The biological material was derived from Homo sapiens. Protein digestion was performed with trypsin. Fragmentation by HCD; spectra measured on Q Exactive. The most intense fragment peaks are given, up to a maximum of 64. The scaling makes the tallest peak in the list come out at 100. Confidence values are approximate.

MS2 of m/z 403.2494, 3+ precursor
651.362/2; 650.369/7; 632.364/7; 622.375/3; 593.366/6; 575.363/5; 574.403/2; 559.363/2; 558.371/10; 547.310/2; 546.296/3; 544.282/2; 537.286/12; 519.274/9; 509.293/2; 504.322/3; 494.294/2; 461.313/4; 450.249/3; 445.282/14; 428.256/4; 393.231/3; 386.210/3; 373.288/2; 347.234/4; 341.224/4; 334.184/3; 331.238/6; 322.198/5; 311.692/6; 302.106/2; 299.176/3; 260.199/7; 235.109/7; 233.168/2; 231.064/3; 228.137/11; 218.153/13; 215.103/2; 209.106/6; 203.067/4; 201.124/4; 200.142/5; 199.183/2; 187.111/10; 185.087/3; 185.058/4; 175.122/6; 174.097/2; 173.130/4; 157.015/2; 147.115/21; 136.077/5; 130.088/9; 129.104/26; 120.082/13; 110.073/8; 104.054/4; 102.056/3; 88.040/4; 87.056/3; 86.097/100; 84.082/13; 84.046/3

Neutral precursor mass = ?
First m/z − 1.00728, then × 3: 1206.726 Da.

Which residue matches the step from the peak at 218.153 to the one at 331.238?
Here the gap is 113.085, a match for leucine or isoleucine (L/I) with its residue mass of 113.084.

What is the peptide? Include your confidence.
IAHAGSLLNLAK (prob. 0.99)

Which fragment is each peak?
86.097 immonium L/I, 129.104 y1-H2O, 147.115 y1, 445.282 y4, 84.082 immonium K-NH3, 218.153 y2, 537.286 b6, 228.137 internal-LN, 558.371 y5, 130.088 y1-NH3, 519.274 b6-H2O, 110.073 immonium H, 650.369 b7, 632.364 b7-H2O, 331.238 y3, 209.106 internal-AH, 200.142 y2-H2O, 201.124 y2-NH3, 428.256 y4-NH3, 341.224 internal-LLN, 87.056 immonium N, 622.375 a7, 299.176 internal-NLA, 450.249 b5, 393.231 b4, 509.293 a6

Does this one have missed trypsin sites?
None were missed.